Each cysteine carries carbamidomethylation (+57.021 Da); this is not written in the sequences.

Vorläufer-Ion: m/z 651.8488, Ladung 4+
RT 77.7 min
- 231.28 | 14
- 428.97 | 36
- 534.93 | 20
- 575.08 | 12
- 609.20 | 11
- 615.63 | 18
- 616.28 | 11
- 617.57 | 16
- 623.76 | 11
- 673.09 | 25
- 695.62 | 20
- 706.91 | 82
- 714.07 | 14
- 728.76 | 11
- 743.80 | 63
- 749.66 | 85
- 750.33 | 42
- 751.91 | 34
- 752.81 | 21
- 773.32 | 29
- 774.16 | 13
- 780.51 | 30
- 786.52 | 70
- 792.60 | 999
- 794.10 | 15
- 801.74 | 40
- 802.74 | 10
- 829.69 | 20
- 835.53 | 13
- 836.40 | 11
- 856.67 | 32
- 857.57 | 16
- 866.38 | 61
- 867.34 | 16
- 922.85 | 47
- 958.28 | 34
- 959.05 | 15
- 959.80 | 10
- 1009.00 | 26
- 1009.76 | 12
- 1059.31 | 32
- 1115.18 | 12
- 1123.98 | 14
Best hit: TEGAETTALEVILKYEPIDEVRK (firm, 99%)
Mods: none
Elemental formula: C115H190N28O40
Precursor mass error: -1.3 ppm
Bonds covered: 9 of 22
From protein: 1-phosphatidylinositol 4,5-bisphosphate phosphodiesterase zeta-1 (PLCZ1, Q2VRL0)
Residues: 105-127
Taxon: Gallus gallus
Fragment assignments: y7++ 428.97 | y11++ 695.62 | y19+++ 749.66 | y12++ 751.91 | y20+++ 773.32 | y21+++ or y13-H2O++ 792.60 | y7 856.67 | y7 M+1 857.57 | y15++ 922.85 | y16++ 958.28 | y17++ 1009.00 | y18++ 1059.31

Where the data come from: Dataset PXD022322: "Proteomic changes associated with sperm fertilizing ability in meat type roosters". The sample was sourced from Gallus gallus. Peptides were generated by digestion with trypsin. The instrument was LTQ Orbitrap Velos. Fragment m/z values are accurate only to about 0.5.